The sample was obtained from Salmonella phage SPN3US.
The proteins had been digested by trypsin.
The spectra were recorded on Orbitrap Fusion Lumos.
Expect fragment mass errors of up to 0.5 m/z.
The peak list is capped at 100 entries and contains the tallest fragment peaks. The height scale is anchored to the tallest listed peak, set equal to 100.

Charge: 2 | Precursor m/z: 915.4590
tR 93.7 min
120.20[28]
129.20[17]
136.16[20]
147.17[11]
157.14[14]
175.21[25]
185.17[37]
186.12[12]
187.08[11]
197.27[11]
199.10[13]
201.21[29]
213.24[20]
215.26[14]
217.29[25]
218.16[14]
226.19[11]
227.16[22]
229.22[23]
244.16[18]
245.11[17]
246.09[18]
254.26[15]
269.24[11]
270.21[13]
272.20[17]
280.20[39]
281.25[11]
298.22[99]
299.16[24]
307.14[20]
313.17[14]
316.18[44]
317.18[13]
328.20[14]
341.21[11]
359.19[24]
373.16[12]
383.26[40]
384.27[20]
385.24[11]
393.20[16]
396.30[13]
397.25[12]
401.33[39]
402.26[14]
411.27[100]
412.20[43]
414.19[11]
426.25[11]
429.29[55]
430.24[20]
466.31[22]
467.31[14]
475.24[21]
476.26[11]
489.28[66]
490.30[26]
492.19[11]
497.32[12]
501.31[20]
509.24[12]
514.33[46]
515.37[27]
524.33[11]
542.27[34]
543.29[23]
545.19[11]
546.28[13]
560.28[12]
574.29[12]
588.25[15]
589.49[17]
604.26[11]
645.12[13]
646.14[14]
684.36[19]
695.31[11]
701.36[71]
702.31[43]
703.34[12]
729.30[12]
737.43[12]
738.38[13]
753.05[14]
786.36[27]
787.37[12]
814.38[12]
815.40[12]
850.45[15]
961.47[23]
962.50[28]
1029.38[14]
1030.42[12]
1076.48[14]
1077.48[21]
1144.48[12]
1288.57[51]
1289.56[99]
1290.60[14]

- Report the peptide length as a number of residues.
  16 residues in total.

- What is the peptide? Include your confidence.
  MPSLLPDDFIPDVNTR, confident

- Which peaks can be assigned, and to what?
  Imm-F = 120.20, y1-H2O = 157.14, y1 = 175.21, b2 = 229.22, b3 = 316.18, y3-NH3 = 373.16, b4-H2O = 411.27, b4 = 429.29, b4 13C = 430.24, y4 = 489.28, y4 13C = 490.30, a5 = 514.33, b5-H2O = 524.33, b5 = 542.27, y5 = 604.26, y6-NH3 = 684.36, y6 = 701.36, y7 = 814.38, y8 = 961.47, y9 = 1076.48, y11 = 1288.57

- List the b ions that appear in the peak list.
  b2, b3, b4 and b5.

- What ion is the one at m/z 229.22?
  The m/z 229.22 peak is b2, meaning the first 2 residues (MP), charge 1+.

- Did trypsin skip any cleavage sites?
  Zero.